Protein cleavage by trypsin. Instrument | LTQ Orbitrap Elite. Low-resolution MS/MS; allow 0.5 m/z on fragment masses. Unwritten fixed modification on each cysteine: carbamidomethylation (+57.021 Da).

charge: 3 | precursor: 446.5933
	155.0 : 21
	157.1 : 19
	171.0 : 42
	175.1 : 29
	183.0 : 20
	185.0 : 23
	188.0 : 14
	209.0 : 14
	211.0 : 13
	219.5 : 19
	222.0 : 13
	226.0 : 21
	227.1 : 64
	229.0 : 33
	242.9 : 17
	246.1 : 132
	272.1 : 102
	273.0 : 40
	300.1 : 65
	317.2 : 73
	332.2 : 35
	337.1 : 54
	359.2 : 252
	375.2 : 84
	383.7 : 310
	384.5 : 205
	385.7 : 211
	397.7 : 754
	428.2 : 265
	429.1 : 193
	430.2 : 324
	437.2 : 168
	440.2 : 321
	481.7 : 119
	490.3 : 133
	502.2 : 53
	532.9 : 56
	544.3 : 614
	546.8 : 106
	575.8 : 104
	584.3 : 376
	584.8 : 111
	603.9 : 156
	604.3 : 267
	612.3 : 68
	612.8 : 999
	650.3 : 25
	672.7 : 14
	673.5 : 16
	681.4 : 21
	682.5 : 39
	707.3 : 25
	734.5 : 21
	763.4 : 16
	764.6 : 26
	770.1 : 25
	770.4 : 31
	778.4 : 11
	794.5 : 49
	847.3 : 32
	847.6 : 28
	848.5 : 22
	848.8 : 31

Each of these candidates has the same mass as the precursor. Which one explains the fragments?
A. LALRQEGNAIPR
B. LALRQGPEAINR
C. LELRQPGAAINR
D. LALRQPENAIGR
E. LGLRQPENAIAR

E = LGLRQPENAIAR.

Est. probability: 99%
Ions assigned: y1 = 175.1 | y2 = 246.1 | y3 = 359.2 | y4 = 430.2 | y5 = 544.3 | y6^2 = 337.1 | y7 = 770.4 | y7^2 = 385.7 | y10^2 = 584.3 | y11^2 = 612.8 | b2 = 171.0 | b4 = 440.2 | b7 = 794.5 | b7^2 = 397.7 | b9^2 = 490.3 | b10^2 = 546.8 | y2-17 = 229.0 | y11-18^2 = 603.9 | b9-17^2 or b9-18^2 = 481.7